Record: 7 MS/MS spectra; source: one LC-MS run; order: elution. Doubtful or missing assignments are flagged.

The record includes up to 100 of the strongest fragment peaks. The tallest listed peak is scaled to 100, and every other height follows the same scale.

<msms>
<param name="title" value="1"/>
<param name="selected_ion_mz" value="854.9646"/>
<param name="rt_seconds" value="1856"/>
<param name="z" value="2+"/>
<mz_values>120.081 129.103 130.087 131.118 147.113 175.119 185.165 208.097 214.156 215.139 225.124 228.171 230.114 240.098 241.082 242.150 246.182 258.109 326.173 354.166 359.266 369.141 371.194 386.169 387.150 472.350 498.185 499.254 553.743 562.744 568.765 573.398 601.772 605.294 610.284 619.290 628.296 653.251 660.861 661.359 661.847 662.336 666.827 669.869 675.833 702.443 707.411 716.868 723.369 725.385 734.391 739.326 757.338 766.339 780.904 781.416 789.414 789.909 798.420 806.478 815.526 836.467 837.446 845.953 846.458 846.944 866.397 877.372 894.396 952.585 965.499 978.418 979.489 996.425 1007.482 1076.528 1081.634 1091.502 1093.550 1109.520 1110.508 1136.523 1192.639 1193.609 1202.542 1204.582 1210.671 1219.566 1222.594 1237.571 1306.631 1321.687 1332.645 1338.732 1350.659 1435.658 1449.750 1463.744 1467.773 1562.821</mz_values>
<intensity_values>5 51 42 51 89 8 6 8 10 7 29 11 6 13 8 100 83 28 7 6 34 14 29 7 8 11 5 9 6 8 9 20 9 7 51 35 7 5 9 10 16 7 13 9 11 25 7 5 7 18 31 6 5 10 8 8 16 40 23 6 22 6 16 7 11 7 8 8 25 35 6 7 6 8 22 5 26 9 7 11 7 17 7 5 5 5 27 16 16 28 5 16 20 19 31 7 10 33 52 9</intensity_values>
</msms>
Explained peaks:
* 147.113 = y1
* 246.182 = y2
* 610.284 = b10-H2O 2+
* 129.103 = y1-H2O
* 130.087 = y1-NH3
* 789.909 = y13-NH3 2+
* 619.290 = b10 2+
* 359.266 = y3
* 1463.744 = b12
* 1350.659 = b11
* 1237.571 = b10
* 798.420 = y13 2+
* 1332.645 = b11-H2O
* 1219.566 = b10-H2O
* 789.414 = y13-H2O 2+
* 369.141 = EQE-H2O internal
* 666.827 = b11-H2O 2+
* 675.833 = b11 2+
* 846.458 = p-H2O 2+ iso1
* 472.350 = y4
* 228.171 = y2-H2O
* 1562.821 = b13
* 387.150 = EQE internal
* 845.953 = p-H2O 2+
* 326.173 = b3-H2O
* 723.369 = b12-H2O 2+
* 215.139 = b2
Top hit: ITEQEEH(cam)IEALLVK
Estimated confidence: 25%
Could also be: ITEQEEHIE(cam)ALLVK, 5%

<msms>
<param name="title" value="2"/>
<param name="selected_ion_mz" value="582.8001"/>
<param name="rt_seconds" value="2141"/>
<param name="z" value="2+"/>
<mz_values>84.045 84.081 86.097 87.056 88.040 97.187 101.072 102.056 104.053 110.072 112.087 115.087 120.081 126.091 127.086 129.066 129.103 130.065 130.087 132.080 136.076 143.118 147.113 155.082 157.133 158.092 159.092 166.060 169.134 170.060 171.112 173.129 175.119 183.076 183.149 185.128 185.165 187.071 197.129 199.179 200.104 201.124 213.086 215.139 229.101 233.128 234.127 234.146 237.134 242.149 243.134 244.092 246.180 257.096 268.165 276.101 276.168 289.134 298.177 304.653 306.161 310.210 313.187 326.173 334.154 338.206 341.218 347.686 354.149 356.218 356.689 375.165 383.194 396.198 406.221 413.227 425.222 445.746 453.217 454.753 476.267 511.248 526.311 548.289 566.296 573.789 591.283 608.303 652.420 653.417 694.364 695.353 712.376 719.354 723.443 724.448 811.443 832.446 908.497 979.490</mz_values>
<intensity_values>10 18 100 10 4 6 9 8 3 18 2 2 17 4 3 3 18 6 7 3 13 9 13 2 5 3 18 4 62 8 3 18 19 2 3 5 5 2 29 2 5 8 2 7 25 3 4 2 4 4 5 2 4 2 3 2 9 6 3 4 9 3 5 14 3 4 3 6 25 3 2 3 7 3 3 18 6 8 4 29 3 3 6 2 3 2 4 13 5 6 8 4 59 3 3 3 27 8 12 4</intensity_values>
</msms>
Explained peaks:
* 86.097 = immonium L/I
* 169.134 = PV-CO internal
* 712.376 = y6
* 454.753 = y8 2+
* 197.129 = PV internal
* 811.443 = y7
* 229.101 = a2
* 354.149 = b3
* 175.119 = y1
* 413.227 = y3
* 110.072 = immonium H
* 326.173 = PVE internal
* 908.497 = y8
* 84.045 = immonium E-H2O
* 276.168 = y2
* 143.118 = GI-CO internal
* 694.364 = y6-H2O
* 102.056 = immonium E
* 445.746 = y8-H2O 2+
* 383.194 = PVEG internal
* 526.311 = y4
* 347.686 = y6-H2O 2+
* 425.222 = a4
* 695.353 = y6-NH3
* 453.217 = b4
* 406.221 = y7 2+
* 396.198 = y3-NH3
* 171.112 = GI internal
* 158.092 = y1-NH3
* 573.789 = p-H2O 2+
* 356.689 = y6 2+
* 257.096 = b2
* 187.071 = EG internal
* 112.087 = immonium R-NH3
Top hit: C(pyrocam)LPVEGIHTR
Estimated confidence: 75%

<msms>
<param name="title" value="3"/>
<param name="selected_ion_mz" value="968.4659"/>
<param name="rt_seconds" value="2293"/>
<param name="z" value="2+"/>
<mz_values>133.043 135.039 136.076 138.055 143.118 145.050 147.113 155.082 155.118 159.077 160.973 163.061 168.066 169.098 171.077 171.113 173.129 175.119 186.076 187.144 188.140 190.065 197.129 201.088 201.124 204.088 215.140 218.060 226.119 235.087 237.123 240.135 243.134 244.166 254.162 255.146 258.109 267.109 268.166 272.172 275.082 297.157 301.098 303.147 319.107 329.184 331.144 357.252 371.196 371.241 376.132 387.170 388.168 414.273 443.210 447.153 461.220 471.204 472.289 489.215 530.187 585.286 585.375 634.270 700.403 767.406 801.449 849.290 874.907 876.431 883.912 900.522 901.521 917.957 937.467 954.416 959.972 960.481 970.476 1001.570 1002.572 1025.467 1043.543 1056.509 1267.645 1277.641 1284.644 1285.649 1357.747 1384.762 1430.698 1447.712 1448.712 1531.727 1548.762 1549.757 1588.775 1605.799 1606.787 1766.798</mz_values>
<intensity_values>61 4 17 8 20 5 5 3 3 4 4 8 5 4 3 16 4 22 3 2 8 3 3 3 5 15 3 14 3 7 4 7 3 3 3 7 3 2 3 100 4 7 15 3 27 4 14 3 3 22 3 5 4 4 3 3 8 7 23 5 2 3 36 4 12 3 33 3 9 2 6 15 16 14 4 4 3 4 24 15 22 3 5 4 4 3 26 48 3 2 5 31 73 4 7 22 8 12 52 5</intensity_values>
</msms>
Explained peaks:
* 272.172 = y2
* 133.043 = immonium C(cam)
* 585.375 = y5
* 801.449 = y7
* 1447.712 = y13
* 319.107 = C(cam)GT internal
* 1284.644 = y12
* 472.289 = y4
* 175.119 = y1
* 371.241 = y3
* 143.118 = a2
* 136.076 = immonium Y
* 171.113 = b2
* 901.521 = y8 iso1
* 900.522 = y8
* 1001.570 = y9
* 301.098 = C(cam)GT-H2O internal
* 331.144 = b3
* 218.060 = C(cam)G internal
* 700.403 = y6
* 461.220 = a5
* 1548.762 = y14
* 471.204 = b5-H2O
* 255.146 = y2-NH3
* 201.124 = TV internal
* 489.215 = b5
* 1430.698 = y13-NH3
* 634.270 = b6-H2O
* 388.168 = b4
* 159.077 = GT internal
* 173.129 = TV-CO internal
* 1531.727 = y14-NH3
* 190.065 = C(cam)G-CO internal
* 197.129 = VP internal
* 215.140 = LT internal
* 447.153 = YD(-h2o)GE internal
* 254.162 = y2-H2O
* 303.147 = a3
* 187.144 = LT-CO internal
Top hit: GLC(cam)GTYD(-h2o)GETVTDLTVPR
Estimated confidence: 65%
Could also be: GLC(cam)GTYDGE(-h2o)TVTDLTVPR, 20%

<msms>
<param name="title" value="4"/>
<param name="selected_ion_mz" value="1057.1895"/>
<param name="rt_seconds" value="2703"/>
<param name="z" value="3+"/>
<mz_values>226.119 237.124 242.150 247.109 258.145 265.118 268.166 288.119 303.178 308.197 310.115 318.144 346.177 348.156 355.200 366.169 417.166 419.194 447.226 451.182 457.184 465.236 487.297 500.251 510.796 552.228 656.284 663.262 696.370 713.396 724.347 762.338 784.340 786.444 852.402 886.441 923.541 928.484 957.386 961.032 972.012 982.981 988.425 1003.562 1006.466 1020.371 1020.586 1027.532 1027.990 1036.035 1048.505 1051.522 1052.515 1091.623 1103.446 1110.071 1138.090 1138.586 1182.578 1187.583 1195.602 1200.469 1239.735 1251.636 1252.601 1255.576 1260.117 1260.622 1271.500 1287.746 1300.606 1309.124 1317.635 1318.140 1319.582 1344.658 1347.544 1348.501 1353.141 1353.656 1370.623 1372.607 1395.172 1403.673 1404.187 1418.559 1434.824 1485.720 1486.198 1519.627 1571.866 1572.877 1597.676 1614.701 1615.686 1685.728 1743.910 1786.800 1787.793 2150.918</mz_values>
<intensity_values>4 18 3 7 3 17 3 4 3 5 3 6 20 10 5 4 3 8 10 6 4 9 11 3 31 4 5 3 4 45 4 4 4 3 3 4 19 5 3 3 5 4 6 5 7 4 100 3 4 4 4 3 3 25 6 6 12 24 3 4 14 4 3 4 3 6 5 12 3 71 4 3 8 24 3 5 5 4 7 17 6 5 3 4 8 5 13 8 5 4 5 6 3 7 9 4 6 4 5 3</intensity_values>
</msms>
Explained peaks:
* 1020.586 = y9
* 1287.746 = y12
* 713.396 = y6
* 510.796 = y9 2+
* 1091.623 = y10
* 1138.586 = y21 2+ iso1
* 346.177 = b3-H2O
* 923.541 = y8
* 237.124 = TY-CO internal
* 265.118 = TY internal
* 1195.602 = y22 2+
* 1434.824 = y13
* 1260.622 = y23 2+ iso1
* 1138.090 = y21 2+
* 487.297 = y4
* 348.156 = TYT-H2O internal
* 447.226 = b4-H2O
* 465.236 = b4
* 1317.635 = y24 2+
* 1353.141 = y25 2+
* 247.109 = TY-H2O internal
* 451.182 = YTAD internal
* 1572.877 = y14 iso1
* 1743.910 = y16
* 972.012 = y18 2+
* 1344.658 = y25-NH3 2+
* 308.197 = PPI internal
* 1260.117 = y23 2+
* 1003.562 = y9-NH3
* 1571.866 = y14
* 1403.673 = y26 2+
* 762.338 = b7-H2O
* 366.169 = TYT internal
* 1036.035 = y19 2+
* 288.119 = TAD internal
* 696.370 = y6-NH3
* 457.184 = GDHF internal
* 1395.172 = y26-NH3 2+
* 1027.532 = y19-NH3 2+
* 417.166 = TADE internal
* 242.150 = IQ internal
* 1051.522 = p-NH3 3+
* 1309.124 = y24-NH3 2+
* 268.166 = PVA internal
* 310.115 = GDH internal
* 786.444 = y14 2+
* 303.178 = y2
Top hit: VTYTADEN(deam)GFQAQGDHFPVAPPIPEAIQR
Estimated confidence: 85%
Could also be: VTYTADENGFQ(deam)AQGDHFPVAPPIPEAIQR, 10%

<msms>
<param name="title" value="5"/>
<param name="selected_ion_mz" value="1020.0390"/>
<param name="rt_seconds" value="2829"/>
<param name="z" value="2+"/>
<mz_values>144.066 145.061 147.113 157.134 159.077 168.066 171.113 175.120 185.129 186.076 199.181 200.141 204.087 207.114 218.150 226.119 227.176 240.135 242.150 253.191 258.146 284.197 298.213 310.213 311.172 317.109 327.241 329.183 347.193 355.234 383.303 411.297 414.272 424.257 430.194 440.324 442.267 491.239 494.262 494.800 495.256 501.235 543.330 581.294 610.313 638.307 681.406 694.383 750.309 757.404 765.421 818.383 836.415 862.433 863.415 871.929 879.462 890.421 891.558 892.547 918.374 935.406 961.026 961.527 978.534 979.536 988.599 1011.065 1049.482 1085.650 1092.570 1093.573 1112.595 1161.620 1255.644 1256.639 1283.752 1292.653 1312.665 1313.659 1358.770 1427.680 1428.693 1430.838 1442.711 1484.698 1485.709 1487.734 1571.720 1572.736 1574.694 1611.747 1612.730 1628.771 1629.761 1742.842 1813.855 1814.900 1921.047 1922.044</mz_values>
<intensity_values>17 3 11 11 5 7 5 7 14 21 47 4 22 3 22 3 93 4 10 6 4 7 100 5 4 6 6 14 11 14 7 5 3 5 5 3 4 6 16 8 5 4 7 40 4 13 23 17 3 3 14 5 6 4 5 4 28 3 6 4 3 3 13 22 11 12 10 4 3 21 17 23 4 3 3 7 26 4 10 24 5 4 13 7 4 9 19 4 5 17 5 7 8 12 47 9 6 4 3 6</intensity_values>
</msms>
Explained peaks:
* 298.213 = b3
* 227.176 = b2
* 199.181 = a2
* 581.294 = y5
* 879.462 = y8
* 218.150 = y2
* 694.383 = y6
* 1092.570 = y10
* 494.262 = y4
* 355.234 = LALG internal
* 185.129 = LA internal
* 765.421 = y7
* 329.183 = y3-H2O
* 979.536 = y9 iso1
* 1628.771 = y16
* 978.534 = y9
* 157.134 = LA-CO internal
* 347.193 = y3
* 147.113 = y1
* 242.150 = ALG internal
* 1312.665 = y12
* 1484.698 = y14
* 1256.639 = b13-H2O
* 1611.747 = y16-NH3
* 383.303 = a4
* 317.109 = GSGN(deam) internal
* 1571.720 = y15
* 171.113 = LG internal
* 411.297 = b4
* 1427.680 = y13
* 200.141 = y2-H2O
* 240.135 = LGS-H2O internal
* 258.146 = LGS internal
* 862.433 = y8-NH3
* 1255.644 = y11
* 145.061 = GS internal
Top hit: LLALGSGN(deam)GYNVNALSFEAK
Estimated confidence: 95%

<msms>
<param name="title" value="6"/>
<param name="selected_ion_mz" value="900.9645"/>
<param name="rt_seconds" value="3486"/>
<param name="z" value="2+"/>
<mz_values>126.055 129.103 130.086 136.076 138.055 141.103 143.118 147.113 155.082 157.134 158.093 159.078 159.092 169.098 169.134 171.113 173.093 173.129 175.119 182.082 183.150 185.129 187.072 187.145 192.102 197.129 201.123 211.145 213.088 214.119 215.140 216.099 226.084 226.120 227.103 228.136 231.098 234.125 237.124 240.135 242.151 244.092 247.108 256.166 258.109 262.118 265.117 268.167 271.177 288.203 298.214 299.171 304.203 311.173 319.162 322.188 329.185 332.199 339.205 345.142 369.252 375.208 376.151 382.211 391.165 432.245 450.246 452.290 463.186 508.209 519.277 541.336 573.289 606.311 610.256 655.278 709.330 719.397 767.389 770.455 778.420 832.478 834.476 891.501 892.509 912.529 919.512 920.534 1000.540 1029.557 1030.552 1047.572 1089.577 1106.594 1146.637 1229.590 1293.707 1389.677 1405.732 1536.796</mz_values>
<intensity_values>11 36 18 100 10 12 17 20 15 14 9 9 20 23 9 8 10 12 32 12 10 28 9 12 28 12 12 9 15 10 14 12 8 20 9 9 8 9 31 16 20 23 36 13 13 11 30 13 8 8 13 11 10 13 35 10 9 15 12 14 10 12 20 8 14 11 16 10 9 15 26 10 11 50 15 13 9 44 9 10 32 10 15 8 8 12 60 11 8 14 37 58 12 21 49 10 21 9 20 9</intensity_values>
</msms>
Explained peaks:
* 136.076 = immonium Y
* 919.512 = y9
* 1047.572 = y10
* 606.311 = y6
* 1146.637 = y11
* 719.397 = y7
* 1030.552 = y10-NH3
* 247.108 = b2-H2O
* 129.103 = y1-H2O
* 319.162 = y3
* 237.124 = a2
* 265.117 = b2
* 519.277 = y5
* 244.092 = EN internal
* 1293.707 = y12
* 376.151 = b3-H2O
* 147.113 = y1
* 130.086 = y1-NH3
* 143.118 = LG-CO internal
* 508.209 = b4
* 213.088 = TE-H2O internal
* 345.142 = TEN internal
* 1029.557 = y10-H2O
* 391.165 = ENF internal
* 655.278 = b5
* 311.173 = QSI-H2O internal
* 201.123 = SI internal
* 173.129 = SI-CO internal
* 216.099 = QS internal
* 262.118 = NF internal
* 432.245 = y4
* 832.478 = y8
* 234.125 = NF-CO internal
* 329.185 = QSI internal
* 228.136 = VQ internal
* 1536.796 = y14
* 226.084 = EN-H2O internal
* 231.098 = TE internal
* 171.113 = LG internal
Top hit: YTENFVQSILSSLGDK
Estimated confidence: 99%

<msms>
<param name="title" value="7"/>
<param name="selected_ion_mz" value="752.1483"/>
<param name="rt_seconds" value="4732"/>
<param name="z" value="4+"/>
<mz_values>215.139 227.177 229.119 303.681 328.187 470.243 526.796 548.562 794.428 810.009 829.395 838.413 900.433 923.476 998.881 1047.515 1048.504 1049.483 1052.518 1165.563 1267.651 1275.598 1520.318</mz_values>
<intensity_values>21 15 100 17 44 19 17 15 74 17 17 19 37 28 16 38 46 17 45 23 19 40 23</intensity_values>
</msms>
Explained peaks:
* 229.119 = b2
* 794.428 = y7
* 1052.518 = y9
* 328.187 = b3
* 923.476 = y8
* 215.139 = TL internal
* 470.243 = y4
* 227.177 = LL internal
Top hit: DLVMLLFETALLSSGFTLEEPQVHASR via the M+2 peak
Estimated confidence: 60%

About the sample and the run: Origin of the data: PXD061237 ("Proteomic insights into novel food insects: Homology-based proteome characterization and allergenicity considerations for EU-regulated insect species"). Six edible insect species were profiled by nanoflow LC-MS/MS to build homology-based protein databases and detect allergens. The design compares species rather than treatments. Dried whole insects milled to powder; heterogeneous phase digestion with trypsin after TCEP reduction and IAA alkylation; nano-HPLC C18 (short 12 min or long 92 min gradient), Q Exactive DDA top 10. Recorded for this sample: material: dried whole insect powder. The proteins underwent trypsin digestion. Tandem mass spectra were obtained on Q Exactive HF.